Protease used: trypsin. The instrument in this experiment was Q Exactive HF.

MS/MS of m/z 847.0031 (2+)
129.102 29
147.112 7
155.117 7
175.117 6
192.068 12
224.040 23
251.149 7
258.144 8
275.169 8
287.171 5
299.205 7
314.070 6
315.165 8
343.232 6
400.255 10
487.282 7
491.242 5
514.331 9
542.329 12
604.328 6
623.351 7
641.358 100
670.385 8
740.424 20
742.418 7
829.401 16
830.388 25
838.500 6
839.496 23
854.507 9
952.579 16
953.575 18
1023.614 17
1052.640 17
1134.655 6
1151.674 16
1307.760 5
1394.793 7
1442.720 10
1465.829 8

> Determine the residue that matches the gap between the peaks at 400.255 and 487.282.
Observed 87.027, residue mass 87.032, matched to serine (S).

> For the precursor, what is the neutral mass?
The m/z less the proton mass (1.00728), all multiplied by 2, is 1691.992 Da.

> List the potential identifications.
KVASGVQAIVVPGSGPVK [firm, 99%]

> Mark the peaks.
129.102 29 y1-H2O+
147.112 7 y1+
155.117 7 n/a
175.117 6 n/a
192.068 12 n/a
224.040 23 n/a
251.149 7 n/a
258.144 8 internal VAS
275.169 8 n/a
287.171 5 n/a
299.205 7 b3+
314.070 6 n/a
315.165 8 internal VASG
343.232 6 y3+
400.255 10 y4+
487.282 7 y5+
491.242 5 n/a
514.331 9 a6+
542.329 12 b6+
604.328 6 n/a
623.351 7 y7-H2O+
641.358 100 y7+
670.385 8 b7+
740.424 20 y8+
742.418 7 n/a
829.401 16 n/a
830.388 25 n/a
838.500 6 n/a
839.496 23 y9+
854.507 9 b9+
952.579 16 y10+
953.575 18 b10+
1023.614 17 y11+
1052.640 17 b11+
1134.655 6 y12-NH3+
1151.674 16 y12+
1307.760 5 y14+
1394.793 7 y15+
1442.720 10 n/a
1465.829 8 y16+